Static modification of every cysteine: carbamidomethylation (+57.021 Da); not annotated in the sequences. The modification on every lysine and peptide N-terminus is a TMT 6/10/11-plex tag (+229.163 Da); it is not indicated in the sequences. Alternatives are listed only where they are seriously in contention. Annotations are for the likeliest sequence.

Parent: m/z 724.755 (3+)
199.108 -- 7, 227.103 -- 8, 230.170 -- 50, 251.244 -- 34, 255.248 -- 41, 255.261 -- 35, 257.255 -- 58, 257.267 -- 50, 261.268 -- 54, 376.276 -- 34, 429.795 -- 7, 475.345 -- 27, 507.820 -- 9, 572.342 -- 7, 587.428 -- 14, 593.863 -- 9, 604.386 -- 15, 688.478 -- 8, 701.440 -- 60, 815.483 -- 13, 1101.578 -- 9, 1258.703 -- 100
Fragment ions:
199.108	int TP
227.103	int PE
230.170	cleaved tag
376.276	y1
475.345	y2
507.820	b5²⁺
572.342	b6²⁺
587.428	b1
604.386	y3
688.478	b2
701.440	y4
815.483	y5
1258.703	b7
Potential peptides:
- KTPTQEDVNPEVK, almost certain, 99%
Chemical formula: C87[13C]12H165N20[15N]3O30
Theoretical neutral mass: 2171.2406 Da
Bond coverage: 10 of 12
Neutral mass: 2171.243 Da
Residues whose order the peaks leave open: P3-Q5

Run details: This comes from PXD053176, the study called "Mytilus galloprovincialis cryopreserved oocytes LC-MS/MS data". The sample under study is from Mytilus galloprovincialis. Sample details: material: oocytes; multiplexed conditions: seawater control, DMSO 1.5 M, ethylene glycol 1.5 M, each cryoprotectant with flash freezing or monitored slow freezing; fraction: 4. Cleavage enzyme: trypsin. Run on LTQ Orbitrap Elite.